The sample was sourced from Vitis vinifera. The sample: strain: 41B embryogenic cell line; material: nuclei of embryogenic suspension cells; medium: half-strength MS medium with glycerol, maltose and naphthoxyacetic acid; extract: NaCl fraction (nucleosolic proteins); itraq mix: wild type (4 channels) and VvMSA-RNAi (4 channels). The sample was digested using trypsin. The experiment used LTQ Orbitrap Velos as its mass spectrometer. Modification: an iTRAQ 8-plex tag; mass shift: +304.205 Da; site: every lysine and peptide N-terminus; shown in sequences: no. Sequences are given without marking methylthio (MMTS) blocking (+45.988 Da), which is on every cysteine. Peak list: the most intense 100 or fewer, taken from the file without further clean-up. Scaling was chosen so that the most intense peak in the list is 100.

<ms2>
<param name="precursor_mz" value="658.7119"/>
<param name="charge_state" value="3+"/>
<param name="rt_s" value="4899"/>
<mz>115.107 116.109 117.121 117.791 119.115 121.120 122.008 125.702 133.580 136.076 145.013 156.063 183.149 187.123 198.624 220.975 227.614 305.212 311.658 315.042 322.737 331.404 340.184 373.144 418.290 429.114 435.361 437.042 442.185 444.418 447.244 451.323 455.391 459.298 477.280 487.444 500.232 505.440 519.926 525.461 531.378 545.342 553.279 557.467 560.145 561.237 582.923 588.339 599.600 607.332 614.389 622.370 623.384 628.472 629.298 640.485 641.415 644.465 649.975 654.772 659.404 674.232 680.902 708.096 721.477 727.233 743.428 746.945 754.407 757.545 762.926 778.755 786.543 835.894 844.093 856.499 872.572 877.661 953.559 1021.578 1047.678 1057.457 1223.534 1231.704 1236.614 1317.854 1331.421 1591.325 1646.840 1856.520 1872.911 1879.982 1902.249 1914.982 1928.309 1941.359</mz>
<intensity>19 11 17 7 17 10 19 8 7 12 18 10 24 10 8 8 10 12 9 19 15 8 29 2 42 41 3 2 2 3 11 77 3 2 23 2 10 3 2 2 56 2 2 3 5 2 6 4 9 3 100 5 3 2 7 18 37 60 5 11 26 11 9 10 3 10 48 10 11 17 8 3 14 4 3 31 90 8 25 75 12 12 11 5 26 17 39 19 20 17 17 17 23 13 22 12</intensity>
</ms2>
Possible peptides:
* IILLDCPLEYK (prob. 99%)
Elemental formula: C77[13C]14H152N18[15N]2O23S2 | Calculated monoisotopic mass: 1973.1191 Da | Mass error: -2.6 ppm | Explained intensity: 49% | Bonds covered: 10 of 10 | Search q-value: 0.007
Fragment assignments: 115.11: reporter ion; 116.11: reporter ion; 117.12: reporter ion; 119.12: reporter ion; 121.12: reporter ion; 136.08: Imm-Y; 305.21: tag ion; 340.18: internal PLE; 418.29: b1+; 451.32: y1+; 477.28: y5++; 531.38: b2+; 614.39: y2+; 644.47: b3+; 743.43: y3+; 757.55: b4+; 856.50: y4+; 872.57: b5+; 953.56: y5+; 1021.58: b6+; 1231.70: b8+